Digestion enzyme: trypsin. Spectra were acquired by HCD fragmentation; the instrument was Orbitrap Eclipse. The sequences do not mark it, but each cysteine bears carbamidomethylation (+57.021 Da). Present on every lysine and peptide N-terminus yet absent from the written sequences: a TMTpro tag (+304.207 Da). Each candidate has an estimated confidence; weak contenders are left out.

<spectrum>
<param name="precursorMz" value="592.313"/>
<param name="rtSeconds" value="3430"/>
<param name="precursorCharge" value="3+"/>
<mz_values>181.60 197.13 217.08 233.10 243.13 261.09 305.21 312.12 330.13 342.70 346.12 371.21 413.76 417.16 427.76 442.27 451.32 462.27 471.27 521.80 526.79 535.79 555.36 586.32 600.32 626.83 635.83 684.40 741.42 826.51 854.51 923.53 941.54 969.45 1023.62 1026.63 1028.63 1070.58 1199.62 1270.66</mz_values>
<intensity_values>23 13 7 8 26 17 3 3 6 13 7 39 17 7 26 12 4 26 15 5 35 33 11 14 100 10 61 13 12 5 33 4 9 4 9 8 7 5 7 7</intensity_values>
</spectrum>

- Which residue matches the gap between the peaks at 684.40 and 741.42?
  Here the gap is 57.02, a match for glycine (G) with its residue mass of 57.02.

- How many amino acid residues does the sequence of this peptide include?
  13 residues in total.

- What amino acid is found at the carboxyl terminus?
  Leucine or isoleucine (L/I)

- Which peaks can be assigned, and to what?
  442.27 b1+; 555.36 b2+; 684.40 b3+; 342.70 b3++; 741.42 b4+; 371.21 b4++; 854.51 b5+; 427.76 b5++; 941.54 b6+; 471.27 b6++; 1070.58 b7+; 535.79 b7++; 1199.62 b8+; 600.32 b8++; 1270.66 b9+; 635.83 b9++; 243.13 y2-H2O+; 923.53 b6-H2O+; 462.27 b6-H2O++; 526.79 b7-H2O++; 626.83 b9-H2O++; 826.51 a5+; 217.08 internal SE; 233.10 internal ME-CO; 261.09 internal ME; 312.12 internal EEA-H2O; 330.13 internal EEA; 346.12 internal SEE; 417.16 internal SEEA; 305.21 intact tag

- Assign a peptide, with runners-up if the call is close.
  HLEGLSEEAIMEL
Confidence in the match: near certain, 99%
Not ruled out: none in contention

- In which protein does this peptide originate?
  Phosphoglycerate mutase 1 (Pgam1, Q9DBJ1), residues 196 to 208.

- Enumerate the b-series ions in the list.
  b1, b2, b3, b4, b5, b6, b7, b8 and b9.